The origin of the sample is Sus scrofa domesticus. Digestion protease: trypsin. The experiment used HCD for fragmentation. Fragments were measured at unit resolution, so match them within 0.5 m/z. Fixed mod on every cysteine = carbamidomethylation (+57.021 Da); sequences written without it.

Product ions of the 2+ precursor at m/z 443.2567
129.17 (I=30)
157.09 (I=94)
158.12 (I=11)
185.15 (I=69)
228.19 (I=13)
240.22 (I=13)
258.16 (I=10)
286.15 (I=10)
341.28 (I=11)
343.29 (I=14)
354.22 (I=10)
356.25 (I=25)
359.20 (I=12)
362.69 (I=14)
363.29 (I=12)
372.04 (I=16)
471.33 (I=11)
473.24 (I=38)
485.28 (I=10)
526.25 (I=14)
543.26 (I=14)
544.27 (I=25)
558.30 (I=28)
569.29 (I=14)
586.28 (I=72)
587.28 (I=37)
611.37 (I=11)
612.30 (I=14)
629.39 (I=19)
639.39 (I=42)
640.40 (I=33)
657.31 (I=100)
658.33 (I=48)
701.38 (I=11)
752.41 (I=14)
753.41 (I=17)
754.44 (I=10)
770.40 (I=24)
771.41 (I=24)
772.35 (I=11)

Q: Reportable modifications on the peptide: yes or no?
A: No modification to report.

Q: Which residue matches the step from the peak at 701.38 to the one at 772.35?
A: Peak-to-peak difference 70.97; matches alanine (A), residue mass 71.04.

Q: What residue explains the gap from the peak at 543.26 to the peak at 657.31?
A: Delta = 114.05; match: asparagine (N) (residue mass 114.04).

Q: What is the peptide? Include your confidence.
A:
#1 IATEKNIP	99%

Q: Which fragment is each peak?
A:
657.31 b6
157.09 a2
185.15 b2
658.33 b6 iso1
639.39 b6-H2O
770.40 b7
753.41 b7-NH3
752.41 b7-H2O
543.26 b5
343.29 y3
526.25 b5-NH3
772.35 y7
701.38 y6
471.33 y4
286.15 b3
258.16 a3
754.44 b7-NH3 iso1

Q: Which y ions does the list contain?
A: y3, y4, y6 and y7.

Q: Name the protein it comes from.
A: Carbohydrate-binding protein AWN (P26776), residues 146 to 153 (not unique: other genes encoding it, 5).

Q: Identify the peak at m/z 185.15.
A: Peak m/z 185.15 -> b2: the first 2 residues (IA), charge 1+.